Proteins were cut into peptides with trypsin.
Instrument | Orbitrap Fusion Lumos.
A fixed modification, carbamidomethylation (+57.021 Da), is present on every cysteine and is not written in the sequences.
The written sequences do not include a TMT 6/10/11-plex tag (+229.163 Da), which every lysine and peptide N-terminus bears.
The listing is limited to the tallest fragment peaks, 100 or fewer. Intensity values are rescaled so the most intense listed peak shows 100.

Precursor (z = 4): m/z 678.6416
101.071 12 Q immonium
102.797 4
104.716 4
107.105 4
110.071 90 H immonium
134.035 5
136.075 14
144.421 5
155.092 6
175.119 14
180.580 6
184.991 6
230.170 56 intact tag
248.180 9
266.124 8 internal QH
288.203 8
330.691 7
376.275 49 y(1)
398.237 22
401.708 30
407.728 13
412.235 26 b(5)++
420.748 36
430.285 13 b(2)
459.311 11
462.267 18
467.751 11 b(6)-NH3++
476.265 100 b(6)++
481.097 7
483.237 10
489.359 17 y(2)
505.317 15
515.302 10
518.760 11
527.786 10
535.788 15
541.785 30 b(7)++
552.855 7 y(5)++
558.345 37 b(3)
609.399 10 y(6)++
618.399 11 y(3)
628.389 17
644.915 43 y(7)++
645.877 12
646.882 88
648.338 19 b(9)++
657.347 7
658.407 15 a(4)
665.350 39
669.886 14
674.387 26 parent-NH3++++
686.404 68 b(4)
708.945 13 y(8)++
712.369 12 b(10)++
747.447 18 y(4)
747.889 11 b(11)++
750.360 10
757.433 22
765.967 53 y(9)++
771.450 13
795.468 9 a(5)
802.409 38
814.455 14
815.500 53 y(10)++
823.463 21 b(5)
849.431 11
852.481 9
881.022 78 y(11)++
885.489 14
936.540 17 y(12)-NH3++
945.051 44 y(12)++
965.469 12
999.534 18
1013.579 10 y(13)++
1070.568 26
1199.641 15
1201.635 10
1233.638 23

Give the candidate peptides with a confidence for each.
#1 TVQQHQMVNQALKEEIK (confidence 99%)
Further peaks fit a co-eluting peptide: GDLLEGANAYHCEK (3+), giving 505.317 = y(2) | 515.302 = b(3) | 628.389 = b(4) | 665.350 = y(3) | 757.433 = b(5) | 802.409 = y(4) | 814.455 = b(6) | 885.489 = b(7) | 965.469 = y(5) | 999.534 = b(8) | 1070.568 = b(9) | 1233.638 = b(10)